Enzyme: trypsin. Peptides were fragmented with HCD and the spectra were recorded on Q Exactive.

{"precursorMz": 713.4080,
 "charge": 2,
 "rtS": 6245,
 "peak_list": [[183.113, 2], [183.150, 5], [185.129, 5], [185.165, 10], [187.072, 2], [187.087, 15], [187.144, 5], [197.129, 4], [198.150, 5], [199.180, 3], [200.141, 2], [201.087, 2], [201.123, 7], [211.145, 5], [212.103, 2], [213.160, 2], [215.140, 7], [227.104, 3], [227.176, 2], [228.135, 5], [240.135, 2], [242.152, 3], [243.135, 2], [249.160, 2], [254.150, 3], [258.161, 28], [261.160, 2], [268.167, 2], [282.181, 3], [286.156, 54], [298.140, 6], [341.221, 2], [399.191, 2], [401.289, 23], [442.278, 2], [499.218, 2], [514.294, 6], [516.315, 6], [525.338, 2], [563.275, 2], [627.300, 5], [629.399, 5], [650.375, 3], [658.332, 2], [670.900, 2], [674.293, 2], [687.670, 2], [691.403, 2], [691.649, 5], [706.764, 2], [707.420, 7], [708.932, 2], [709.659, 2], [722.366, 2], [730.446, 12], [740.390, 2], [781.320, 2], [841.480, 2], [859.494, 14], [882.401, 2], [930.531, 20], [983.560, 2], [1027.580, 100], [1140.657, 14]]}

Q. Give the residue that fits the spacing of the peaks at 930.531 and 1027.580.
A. The peaks are 97.049 apart, matching proline (P) with residue mass 97.053.

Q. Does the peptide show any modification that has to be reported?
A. Negative.

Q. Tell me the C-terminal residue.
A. Arginine [R].

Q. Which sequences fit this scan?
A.
1. VWLPAETLDLIR (99%)

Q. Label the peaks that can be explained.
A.
y9+: 1027.580
b2+: 286.156
a2+: 258.161
y3+: 401.289
y8+: 930.531
y7+: 859.494
y10+: 1140.657
y6+: 730.446
int. TL: 215.140
y9++: 514.294
int. PAE: 298.140
y4+: 516.315
int. PAETLD: 627.300
int. TL-CO: 187.144
int. LP-CO: 183.150
y5+: 629.399
int. LP: 211.145
int. TL-H2O: 197.129
int. LI-CO: 199.180
int. LPA: 282.181
y7-H2O+: 841.480
int. LI: 227.176
int. AE: 201.087
int. PAET: 399.191

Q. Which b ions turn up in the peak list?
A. b2.

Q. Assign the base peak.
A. For m/z 1027.580, the assignment is y9+: the last 9 residues (PAETLDLIR), charge 1+.